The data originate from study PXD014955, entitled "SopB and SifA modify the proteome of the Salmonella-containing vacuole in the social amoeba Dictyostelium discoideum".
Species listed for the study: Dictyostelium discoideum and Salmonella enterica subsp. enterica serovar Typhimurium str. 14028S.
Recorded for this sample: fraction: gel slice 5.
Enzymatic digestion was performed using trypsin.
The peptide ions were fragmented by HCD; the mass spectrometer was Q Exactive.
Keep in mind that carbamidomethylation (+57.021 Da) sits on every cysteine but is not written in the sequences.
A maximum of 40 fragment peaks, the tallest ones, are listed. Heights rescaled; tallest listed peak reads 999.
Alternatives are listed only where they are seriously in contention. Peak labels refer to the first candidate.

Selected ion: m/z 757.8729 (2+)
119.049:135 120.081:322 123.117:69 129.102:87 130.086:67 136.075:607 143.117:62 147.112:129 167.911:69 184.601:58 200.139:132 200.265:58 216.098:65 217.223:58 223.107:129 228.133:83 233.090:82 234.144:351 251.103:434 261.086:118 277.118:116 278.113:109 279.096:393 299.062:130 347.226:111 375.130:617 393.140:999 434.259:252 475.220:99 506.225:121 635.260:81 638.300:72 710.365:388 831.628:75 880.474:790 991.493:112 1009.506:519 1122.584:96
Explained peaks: 147.112 y1 +K; 234.144 y2 +S; 347.226 y3 +I; 434.259 y4 +S; 710.365 y6 +FE; 880.474 y8 +GL; 1009.506 y9 +E; 1122.584 y10 +L; 279.096 b2 +(fo)-SY; 393.140 b3 +N; 506.225 b4 +L; 635.260 b5 +E; 129.102 y1-H2O; 130.086 y1-NH3; 991.493 y9-H2O; 261.086 b2-H2O; 375.130 b3-H2O; 251.103 a2; 200.139 int. NL-CO; 228.133 int. NL; 277.118 int. FE; 278.113 int. YN; 120.081 imm. F; 136.075 imm. Y
Best hit: (fo)-SYNLEGLFESISK
Confidence: toss-up
Not ruled out: S(fo)YNLEGLFESISK - long shot
Positional isomers that this scan does not fully resolve.
Protein: Probable flavin-containing monoamine oxidase A (maoA, Q54IT3) | Measured neutral mass: 1513.731 Da